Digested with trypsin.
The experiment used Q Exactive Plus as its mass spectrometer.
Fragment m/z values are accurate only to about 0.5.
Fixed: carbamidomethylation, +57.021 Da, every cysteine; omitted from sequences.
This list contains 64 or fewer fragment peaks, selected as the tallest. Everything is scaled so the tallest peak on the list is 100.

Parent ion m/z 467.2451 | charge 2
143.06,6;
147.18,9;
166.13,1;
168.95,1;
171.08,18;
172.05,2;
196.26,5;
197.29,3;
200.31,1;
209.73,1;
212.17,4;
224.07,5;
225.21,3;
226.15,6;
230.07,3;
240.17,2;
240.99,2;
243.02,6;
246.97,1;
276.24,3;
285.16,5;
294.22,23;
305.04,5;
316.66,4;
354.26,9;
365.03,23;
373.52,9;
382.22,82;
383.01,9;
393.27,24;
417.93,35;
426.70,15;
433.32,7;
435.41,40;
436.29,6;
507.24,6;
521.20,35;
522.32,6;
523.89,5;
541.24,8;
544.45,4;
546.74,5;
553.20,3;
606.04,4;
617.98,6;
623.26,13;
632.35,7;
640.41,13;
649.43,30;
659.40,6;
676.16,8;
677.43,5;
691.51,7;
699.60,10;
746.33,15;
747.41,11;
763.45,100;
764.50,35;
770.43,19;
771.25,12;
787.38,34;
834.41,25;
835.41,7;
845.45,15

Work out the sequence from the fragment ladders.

The precursor ion (m/z 467.2451, charge 2+) has a neutral mass of 932.476 Da.

The y-ion series, read from the C-terminus, with a start of 19.018 (water plus a proton):
y1 147.18: +128.16 = K/Q
y2 294.22: +147.04 = a gap consistent with F, or M(+15.99)
y3 393.27: +99.05 = V
y4 521.20: +127.93 = K/Q
y5 649.43: +128.23 = K/Q
y6 763.45: +114.02 = N
y7 834.41: +70.96 = A
Spacing between the final y ion and MH+: 99.07 = V

b series read N-terminus first; origin at a proton (1.007):
b2 171.08: +170.07 = possibly A + V, or G + L/I
b3 285.16: +114.08 = N
b5 541.24: +256.08 = a gap consistent with K/Q + K/Q
b6 640.41: +99.17 = V
b7 787.38: +146.97 = a gap consistent with F, or M(+15.99)
Last b ion to MH+ minus water: 128.09 = K/Q

Partial sequence: VAN(K/Q)(K/Q)V<gap 146.97>(K/Q).

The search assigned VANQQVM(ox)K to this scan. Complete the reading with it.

The gap of 146.97 is M(ox), calculated 147.035.
The whole peptide comes to 932.475 Da, against 932.476 measured.

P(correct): 0.99
Annotated peaks: 763.45 -> y(6) | 382.22 -> y(6)^2 | 521.20 -> y(4) | 764.50 -> y(6) iso1 | 417.93 -> y(7)^2 | 787.38 -> b(7) | 649.43 -> y(5) | 834.41 -> y(7) | 393.27 -> y(3) | 294.22 -> y(2) | 770.43 -> b(7)-NH3 | 171.08 -> b(2) | 746.33 -> y(6)-NH3 | 640.41 -> b(6) | 771.25 -> b(7)-NH3 iso1 | 147.18 -> y(1) | 541.24 -> b(5) | 835.41 -> y(7) iso1 | 632.35 -> y(5)-NH3 | 522.32 -> y(4) iso1 | 285.16 -> b(3) | 276.24 -> y(2)-H2O